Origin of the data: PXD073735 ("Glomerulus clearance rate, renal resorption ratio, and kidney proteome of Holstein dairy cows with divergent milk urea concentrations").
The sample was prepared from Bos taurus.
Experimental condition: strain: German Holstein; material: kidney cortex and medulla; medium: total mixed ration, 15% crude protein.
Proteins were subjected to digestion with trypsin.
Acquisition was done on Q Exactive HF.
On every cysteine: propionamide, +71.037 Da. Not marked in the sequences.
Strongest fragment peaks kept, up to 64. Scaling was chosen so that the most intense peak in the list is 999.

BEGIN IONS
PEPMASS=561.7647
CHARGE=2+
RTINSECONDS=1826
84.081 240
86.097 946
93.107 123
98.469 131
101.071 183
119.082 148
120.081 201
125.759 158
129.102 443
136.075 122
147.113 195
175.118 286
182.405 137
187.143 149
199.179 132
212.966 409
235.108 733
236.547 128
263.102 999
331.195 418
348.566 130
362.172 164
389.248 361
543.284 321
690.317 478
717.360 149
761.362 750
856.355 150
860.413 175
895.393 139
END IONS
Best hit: DFVAGGACPSK (very strong, 99%)
Elemental formula: C48H75N13O16S
Theoretical neutral mass: 1121.5175 Da
Precursor mass error: -2.4 ppm
Matched intensity: 53%
Backbone bonds with an ion: 5 of 10
Neutral mass: 1121.515 Da
Order not fixed by the main ion series: D1-F2, G5-C8, P9-S10
Assigned peaks: 263.10 = b2 | 761.36 = y8 | 235.11 = a2 | 690.32 = y7 | 129.10 = y1-H2O | 331.20 = y3 | 84.08 = Imm-K-NH3 | 120.08 = Imm-F | 147.11 = y1 | 860.41 = y9 | 362.17 = b3